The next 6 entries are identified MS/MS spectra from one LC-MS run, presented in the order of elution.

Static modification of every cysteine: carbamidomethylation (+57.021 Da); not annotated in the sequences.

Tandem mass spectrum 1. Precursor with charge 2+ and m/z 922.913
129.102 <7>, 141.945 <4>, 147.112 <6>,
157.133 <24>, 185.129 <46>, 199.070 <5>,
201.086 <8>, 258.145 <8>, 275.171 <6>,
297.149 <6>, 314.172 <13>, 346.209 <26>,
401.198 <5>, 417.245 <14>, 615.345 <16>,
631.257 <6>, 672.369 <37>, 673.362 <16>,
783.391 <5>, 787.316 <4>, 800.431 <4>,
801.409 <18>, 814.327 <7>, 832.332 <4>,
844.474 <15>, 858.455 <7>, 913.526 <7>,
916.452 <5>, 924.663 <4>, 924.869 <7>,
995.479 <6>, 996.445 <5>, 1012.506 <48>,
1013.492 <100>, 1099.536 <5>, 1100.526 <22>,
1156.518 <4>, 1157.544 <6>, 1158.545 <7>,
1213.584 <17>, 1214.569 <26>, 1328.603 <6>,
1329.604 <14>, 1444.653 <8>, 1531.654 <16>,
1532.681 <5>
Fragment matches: y1 +K (147.112); y2 +Q (275.171); y3 +A (346.209); y4 +A (417.245); y6 +PT (615.345); y7 +G (672.369); y8 +Q[+0.9840] (801.409); y10 +PD (1013.492); y11 +S (1100.526); y12 +G (1157.544); y13 +G (1214.569); y14 +D (1329.604); y16 +SD (1531.654); b2 +LA (185.129); b3 +E (314.172); b4 +S (401.198); b6 +DD (631.257); b9 +GGS (832.332); y1-H2O (129.102); y2-NH3 (258.145); y8-H2O (783.391); y10-H2O (995.479); b9-H2O (814.327); a2 (157.133); int(AE) (201.086); y12 13C (1158.545)
Top hit: LAESDDGGSPDQ[+0.9840]GPTAAQK 0.98
Theoretical neutral mass: 1843.8072 Da | Bond coverage: 15 of 18 | Protein match: Branched-chain amino acid ABC transporter (FRAAL0725, Q0RSR2) | Taxon: Frankia alni | Precursor neutral mass: 1843.811 Da

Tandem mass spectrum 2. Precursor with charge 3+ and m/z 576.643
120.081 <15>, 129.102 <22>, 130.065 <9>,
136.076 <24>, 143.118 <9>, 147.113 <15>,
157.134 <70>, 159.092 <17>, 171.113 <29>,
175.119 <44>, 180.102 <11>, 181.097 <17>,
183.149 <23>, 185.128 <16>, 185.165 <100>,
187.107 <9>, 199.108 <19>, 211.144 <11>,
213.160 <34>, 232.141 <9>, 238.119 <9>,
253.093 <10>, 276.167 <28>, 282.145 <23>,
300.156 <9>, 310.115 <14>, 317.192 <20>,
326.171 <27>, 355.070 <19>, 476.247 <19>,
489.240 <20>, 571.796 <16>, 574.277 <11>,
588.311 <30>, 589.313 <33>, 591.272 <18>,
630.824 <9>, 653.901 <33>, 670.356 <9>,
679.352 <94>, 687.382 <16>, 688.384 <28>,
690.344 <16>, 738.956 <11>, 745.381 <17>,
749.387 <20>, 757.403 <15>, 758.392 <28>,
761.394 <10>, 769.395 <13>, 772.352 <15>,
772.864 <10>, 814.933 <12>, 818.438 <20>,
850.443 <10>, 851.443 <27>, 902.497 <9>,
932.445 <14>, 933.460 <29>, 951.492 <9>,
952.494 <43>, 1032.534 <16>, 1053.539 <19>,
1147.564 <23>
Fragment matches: y1 +R (175.119); y2 +T (276.167); y4 +AE (476.247); y5 +D (591.272); y6 +V (690.344); y7 +K (818.438); y8 +D (933.460); y9 +V (1032.534); y10 +D (1147.564); y10^2 (574.277); y11^2 +L (630.824); y12^2 +P (679.352); y14^2 +GT (758.392); y15^2 +L (814.933); b2 +VL (213.160); y12-H2O^2 (670.356); y14-H2O^2 (749.387); a2 (185.165); int(PLD) (326.171)
Top hit: VLGTPLDVDKVDAETR 0.99
Theoretical neutral mass: 1726.9101 Da | Bond coverage: 13 of 15 | Protein match: ATP synthase subunit beta (atpD, Q0RDB4) | Taxon: Frankia alni | Precursor neutral mass: 1726.907 Da

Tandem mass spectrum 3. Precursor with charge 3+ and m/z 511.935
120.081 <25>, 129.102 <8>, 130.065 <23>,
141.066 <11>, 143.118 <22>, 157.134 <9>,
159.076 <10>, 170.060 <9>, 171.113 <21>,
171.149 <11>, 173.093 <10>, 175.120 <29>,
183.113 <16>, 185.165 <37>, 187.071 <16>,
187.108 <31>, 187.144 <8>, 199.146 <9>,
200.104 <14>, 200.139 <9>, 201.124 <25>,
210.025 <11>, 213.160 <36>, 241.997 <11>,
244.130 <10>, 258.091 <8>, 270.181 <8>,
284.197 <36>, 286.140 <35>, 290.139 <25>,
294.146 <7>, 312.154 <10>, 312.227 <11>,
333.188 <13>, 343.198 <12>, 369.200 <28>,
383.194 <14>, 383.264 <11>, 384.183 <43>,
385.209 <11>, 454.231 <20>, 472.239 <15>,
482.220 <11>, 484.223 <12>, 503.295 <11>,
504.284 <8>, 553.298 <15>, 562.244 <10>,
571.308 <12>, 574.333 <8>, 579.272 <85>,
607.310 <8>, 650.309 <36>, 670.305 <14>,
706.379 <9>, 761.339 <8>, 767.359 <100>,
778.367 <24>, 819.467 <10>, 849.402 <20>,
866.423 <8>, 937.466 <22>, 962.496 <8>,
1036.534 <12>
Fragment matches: y1 +R (175.120); y3 +CF (482.220); y4 +P (579.272); y4^2 (290.139); y5 +A (650.309); y6 +Q (778.367); y7 +A (849.402); y8 +L (962.496); b5 (472.239); b6 +V (571.308); y4-NH3 (562.244); y6-NH3 (761.339); b3-H2O (312.154); b4-H2O (383.194); b5-H2O (454.231); b6-H2O (553.298); a2 (201.124); int(TAA) (244.130); int(AVL) (284.197); int(VTAA) (343.198); immonium F (120.081)
Top hit: EVTAAVLAQAPCFR picked at isotope +1 0.99
Theoretical neutral mass: 1531.7817 Da | Bond coverage: 8 of 13 | Protein match: Glutathionylspermidine synthase pre-ATP-grasp-like domain-containing protein (FRAAL4660, Q0RGT4) | Taxon: Frankia alni | Precursor neutral mass: 1532.783 Da (M+1 peak)

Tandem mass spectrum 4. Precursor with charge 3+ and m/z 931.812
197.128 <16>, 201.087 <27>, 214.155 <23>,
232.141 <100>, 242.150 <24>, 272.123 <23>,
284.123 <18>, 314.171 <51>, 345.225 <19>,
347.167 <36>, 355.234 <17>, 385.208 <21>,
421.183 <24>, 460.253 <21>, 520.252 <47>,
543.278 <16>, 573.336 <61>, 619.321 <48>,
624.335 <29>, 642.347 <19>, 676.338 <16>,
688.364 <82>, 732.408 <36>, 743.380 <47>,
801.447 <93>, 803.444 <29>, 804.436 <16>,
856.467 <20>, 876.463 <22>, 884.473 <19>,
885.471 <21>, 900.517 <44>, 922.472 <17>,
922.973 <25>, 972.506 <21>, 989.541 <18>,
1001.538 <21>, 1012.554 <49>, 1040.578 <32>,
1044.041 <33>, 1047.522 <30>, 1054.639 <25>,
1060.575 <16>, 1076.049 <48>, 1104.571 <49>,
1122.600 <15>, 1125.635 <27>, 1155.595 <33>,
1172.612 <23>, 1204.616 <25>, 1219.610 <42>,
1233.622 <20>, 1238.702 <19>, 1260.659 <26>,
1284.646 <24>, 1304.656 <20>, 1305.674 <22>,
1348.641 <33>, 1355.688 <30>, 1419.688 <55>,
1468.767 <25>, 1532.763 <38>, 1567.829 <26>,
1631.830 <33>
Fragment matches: y2 +GR (232.141); y3 +D (347.167); y4 +I (460.253); y5 +L (573.336); y6 +D (688.364); y7 +I (801.447); y8 +V (900.517); y10 +GM[+15.9949] (1104.571); y11 +D (1219.610); y12 +E (1348.641); y13 +A (1419.688); y14 +L (1532.763); y15 +V (1631.830); y20^2 (1076.049); y23^2 +TGV (1204.616); y25^2 +EA (1304.656); b3 +LAE (314.171); b4 +A (385.208); b6 +TG (543.278); b7 +V (642.347); b13 (1260.659); y10-CH4SO (1040.578); y11-CH4SO (1155.595); y12-CH4SO (1284.646); y13-CH4SO (1355.688); y14-CH4SO (1468.767); y15-CH4SO (1567.829); y20-CH4SO^2 (1044.041); y23-CH4SO^2 (1172.612); b7-H2O (624.335); int(VP) (197.128); int(AE) (201.087); int(AEA) (272.123); int(PAD) (284.123); int(PADH) (421.183); int(PADHV) (520.252); int(PADHVV) (619.321)
Top hit: LAEATGVPADHVVLAEDGM[+15.9949]VIDLIDGR picked at isotope +1 0.99
Theoretical neutral mass: 2791.4062 Da | Bond coverage: 18 of 26 | Protein match: Ribonuclease J (rnj, Q0RDU7) | Taxon: Frankia alni | Precursor neutral mass: 2792.414 Da (M+1 peak)

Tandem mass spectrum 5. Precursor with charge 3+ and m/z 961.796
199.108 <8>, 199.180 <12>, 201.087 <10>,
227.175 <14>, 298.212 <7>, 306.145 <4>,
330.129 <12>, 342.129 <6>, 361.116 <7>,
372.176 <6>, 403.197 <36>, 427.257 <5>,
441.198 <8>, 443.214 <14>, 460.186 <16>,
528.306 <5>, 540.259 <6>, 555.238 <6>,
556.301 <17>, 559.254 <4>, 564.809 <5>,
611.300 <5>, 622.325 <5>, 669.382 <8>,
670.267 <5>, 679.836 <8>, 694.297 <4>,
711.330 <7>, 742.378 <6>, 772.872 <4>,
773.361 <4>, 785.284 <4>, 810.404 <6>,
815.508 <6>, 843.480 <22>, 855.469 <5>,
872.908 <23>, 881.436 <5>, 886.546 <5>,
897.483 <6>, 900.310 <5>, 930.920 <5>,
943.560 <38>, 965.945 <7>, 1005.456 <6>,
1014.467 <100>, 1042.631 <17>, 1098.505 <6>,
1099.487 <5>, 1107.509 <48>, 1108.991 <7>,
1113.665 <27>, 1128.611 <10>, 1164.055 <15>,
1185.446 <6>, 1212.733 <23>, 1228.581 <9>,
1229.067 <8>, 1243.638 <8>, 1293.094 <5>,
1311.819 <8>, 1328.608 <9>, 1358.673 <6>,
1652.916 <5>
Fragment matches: y8 (843.480); y11 +AVD (1128.611); y11^2 (564.809); y12 +D (1243.638); y12^2 (622.325); y13 +D (1358.673); y13^2 (679.836); y15^2 +AD (772.872); y17^2 +AE (872.908); y19^2 +AD (965.945); y20^2 +P (1014.467); y21^2 +W (1107.509); y22^2 +I (1164.055); y23^2 +E (1228.581); y24^2 +E (1293.094); y25^2 +A (1328.608); b2 +LL (227.175); b3 +A (298.212); b4 +E (427.257); b5 +E (556.301); b6 +I (669.382); b7 +W (855.469); y20-H2O^2 (1005.456); y21-H2O^2 (1098.505); a2 (199.180); a5 (528.306); int(AE) (201.087); int(AEE) (330.129); int(EEI) (372.176); int(LAEE) (443.214); int(PADAEA) (555.238)
Top hit: LLAEEIWPADAEADDDAVDAALGEARR picked at isotope +1 0.99
Theoretical neutral mass: 2881.3730 Da | Bond coverage: 13 of 26 | Protein match: Uncharacterized protein (FRAAL0890, Q0RSA8) | Taxon: Frankia alni | Precursor neutral mass: 2882.366 Da (M+1 peak)

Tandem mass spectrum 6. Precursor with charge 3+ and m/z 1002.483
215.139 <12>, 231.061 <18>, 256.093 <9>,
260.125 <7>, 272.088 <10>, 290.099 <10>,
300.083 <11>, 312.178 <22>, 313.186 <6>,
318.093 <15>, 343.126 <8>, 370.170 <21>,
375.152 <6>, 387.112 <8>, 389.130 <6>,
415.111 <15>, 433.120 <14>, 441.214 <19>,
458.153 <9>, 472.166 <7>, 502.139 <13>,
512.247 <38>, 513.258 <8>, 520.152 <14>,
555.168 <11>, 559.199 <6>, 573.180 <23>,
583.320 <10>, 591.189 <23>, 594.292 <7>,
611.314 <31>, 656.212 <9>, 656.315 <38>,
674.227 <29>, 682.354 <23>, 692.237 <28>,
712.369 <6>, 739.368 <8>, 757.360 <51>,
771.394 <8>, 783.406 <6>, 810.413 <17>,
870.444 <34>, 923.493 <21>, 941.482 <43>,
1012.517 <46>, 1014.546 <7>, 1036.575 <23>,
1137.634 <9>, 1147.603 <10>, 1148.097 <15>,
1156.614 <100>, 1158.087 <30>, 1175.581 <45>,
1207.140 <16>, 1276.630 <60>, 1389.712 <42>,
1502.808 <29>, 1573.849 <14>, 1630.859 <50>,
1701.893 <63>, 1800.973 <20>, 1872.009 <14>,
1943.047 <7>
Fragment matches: y2 +HR (312.178); y6 (656.315); y7 +T (757.360); y8 +L (870.444); y9 +A (941.482); y10 +A (1012.517); y11 +Y (1175.581); y12 +T (1276.630); y13 +L (1389.712); y14 +L (1502.808); y15 +A (1573.849); y16 +G (1630.859); y17 +A (1701.893); y18 +V (1800.973); y19 +A (1872.009); y20 +A (1943.047); y24^2 (1156.614); y25^2 +T (1207.140); b2 +DD (231.061); b3 +S (318.093); b4 +D (433.120); b5 +S (520.152); b6 +A (591.189); b7 +T (692.237); y24-H2O^2 (1147.603); y24-NH3^2 (1148.097); b3-H2O (300.083); b4-H2O (415.111); b5-H2O (502.139); b6-H2O (573.180); b7-H2O (674.227); a3 (290.099); int(LT) (215.139); int(SAT) (260.125); int(AAVA) (313.186); int(PSGQ) (370.170); int(DSAT) (375.152); int(PSGQAA) (512.247)
Top hit: DDSDSATPSGQAAVAGALLTYAALTGSAEHR picked at isotope +2 0.99
Theoretical neutral mass: 3002.4217 Da | Bond coverage: 22 of 30 | Protein match: Spermatogenesis-associated protein 20-like TRX domain-containing protein (FRAAL6208, Q0RCJ3) | Taxon: Frankia alni | Precursor neutral mass: 3004.427 Da (M+2 peak)

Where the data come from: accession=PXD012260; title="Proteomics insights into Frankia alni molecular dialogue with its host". Biological source: Frankia alni ACN14a. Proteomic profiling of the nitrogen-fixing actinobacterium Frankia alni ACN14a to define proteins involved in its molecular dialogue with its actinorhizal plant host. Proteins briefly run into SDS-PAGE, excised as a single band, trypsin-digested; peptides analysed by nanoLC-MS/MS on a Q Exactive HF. Sample details: strain: ACN14a. Enzyme: trypsin.